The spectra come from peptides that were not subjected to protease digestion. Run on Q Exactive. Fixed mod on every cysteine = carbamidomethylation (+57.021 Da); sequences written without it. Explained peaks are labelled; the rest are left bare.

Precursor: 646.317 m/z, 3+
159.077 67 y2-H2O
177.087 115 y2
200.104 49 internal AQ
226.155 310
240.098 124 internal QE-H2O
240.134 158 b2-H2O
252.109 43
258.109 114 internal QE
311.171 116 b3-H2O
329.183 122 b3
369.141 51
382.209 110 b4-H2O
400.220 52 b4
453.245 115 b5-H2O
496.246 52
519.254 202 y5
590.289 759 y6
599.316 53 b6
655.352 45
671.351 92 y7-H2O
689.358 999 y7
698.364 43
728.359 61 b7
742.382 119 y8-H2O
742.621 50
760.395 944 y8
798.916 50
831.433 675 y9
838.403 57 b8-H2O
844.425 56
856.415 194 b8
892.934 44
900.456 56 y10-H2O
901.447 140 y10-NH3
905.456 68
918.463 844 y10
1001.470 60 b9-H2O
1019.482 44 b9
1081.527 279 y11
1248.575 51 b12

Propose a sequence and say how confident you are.
  EKAAAQEQYSAAVARGESA, 99%